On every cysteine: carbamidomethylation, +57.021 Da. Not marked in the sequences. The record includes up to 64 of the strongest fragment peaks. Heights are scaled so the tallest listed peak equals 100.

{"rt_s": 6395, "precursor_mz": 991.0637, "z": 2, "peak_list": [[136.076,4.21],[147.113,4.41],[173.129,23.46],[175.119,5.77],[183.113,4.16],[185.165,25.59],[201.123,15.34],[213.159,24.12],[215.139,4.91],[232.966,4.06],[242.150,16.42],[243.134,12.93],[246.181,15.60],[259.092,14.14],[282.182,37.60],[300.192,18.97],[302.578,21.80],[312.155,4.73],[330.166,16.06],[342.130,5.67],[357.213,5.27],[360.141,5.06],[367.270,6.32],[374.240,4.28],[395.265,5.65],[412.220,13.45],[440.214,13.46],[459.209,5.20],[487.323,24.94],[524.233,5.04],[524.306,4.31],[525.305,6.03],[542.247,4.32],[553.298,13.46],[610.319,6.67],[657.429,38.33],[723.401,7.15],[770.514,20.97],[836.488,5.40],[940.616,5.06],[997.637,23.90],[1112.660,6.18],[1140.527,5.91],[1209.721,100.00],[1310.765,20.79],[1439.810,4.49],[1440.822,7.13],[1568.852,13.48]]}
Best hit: LVSIEETPDGGLIGILQVK
Reliability: 0.99
Formula: C89H153N21O29; Calculated monoisotopic mass: 1980.1143 Da; Matched intensity: 85%; Protein: alpha-D-xyloside xylohydrolase (KK1_046894, A0A151QQ78); Residues: 39-57; Precursor neutral mass: 1980.113 Da
Fragment annotation:
  147.113 y(1)
  173.129 int. SI-28
  183.113 int. SI-18
  185.165 a(2)
  201.123 int. SI
  213.159 b(2)
  215.139 int. IE-28
  242.150 int. LQ
  243.134 int. IE
  246.181 y(2)
  259.092 int. EE
  282.182 b(3)-18
  300.192 b(3)
  312.155 int. SIE-18
  330.166 int. SIE
  342.130 int. EET-18
  357.213 y(3)-17
  360.141 int. EET
  374.240 y(3)
  395.265 b(4)-18
  440.214 int. PDGGL
  459.209 int. SIEE
  487.323 y(4)
  524.306 b(5)-18
  553.298 int. PDGGLI
  657.429 y(6)
  770.514 y(7)
  940.616 y(9)
  997.637 y(10)
  1112.660 y(11)
  1209.721 y(12)
  1310.765 y(13)
  1439.810 y(14)
  1440.822 y(14)+i
  1568.852 y(15)

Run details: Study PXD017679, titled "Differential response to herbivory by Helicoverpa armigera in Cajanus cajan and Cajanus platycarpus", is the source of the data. Origin (species): Cajanus cajan. Conditions of this sample: material: leaf. Digestion enzyme: trypsin. Mass spectrometer used: Q Exactive HF.